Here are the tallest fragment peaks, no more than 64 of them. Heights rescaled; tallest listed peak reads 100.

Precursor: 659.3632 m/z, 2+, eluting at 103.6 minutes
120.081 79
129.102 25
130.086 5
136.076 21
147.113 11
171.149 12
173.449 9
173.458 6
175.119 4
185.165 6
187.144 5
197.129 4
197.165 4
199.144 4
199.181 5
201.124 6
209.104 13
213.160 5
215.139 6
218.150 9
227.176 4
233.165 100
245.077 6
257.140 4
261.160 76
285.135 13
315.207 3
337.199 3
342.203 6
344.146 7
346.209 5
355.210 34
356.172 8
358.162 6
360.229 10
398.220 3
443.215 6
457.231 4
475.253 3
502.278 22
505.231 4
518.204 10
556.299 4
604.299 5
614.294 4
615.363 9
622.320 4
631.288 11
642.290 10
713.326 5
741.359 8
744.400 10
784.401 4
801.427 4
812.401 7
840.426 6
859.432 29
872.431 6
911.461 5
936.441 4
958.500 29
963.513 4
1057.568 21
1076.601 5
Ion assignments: 147.113 y1 +K; 218.150 y2 +A; 355.210 y3 +H; 502.278 y4 +F; 615.363 y5 +I; 744.400 y6 +E; 859.432 y7 +D; 958.500 y8 +V; 1057.568 y9 +V; 261.160 b2 +FL; 360.229 b3 +V; 963.513 b8; 129.102 y1-H2O; 130.086 y1-NH3; 201.124 y2-NH3; 337.199 y3-H2O; 233.165 a2; 171.149 int. VV-CO; 185.165 int. LV-CO; 199.144 int. VV; 209.104 int. HA; 213.160 int. LV; 245.077 int. DE; 257.140 int. FH-CO; 285.135 int. FH; 344.146 int. VDE; 356.172 int. FHA; 358.162 int. DEI; 398.220 int. IFH; 443.215 int. VVDE; 457.231 int. VDEI; 505.231 int. DEIF; 120.081 imm. F
Matches: {"FLVVDEIFHAK": "99%"}
Mods: none; Theoretical neutral mass: 1316.7129 Da; Bonds covered: 9 of 10; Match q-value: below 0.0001; Residues the ladder does not order: F1-L2

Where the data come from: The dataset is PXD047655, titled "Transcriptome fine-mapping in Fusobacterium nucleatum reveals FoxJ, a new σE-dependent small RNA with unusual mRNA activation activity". organism=Fusobacterium nucleatum subsp. nucleatum ATCC 23726. Experimental condition: strain: ATCC 23726; material: cells; genome: NZ_CP028109.1. Digested with trypsin. Instrument: Orbitrap Fusion, HCD.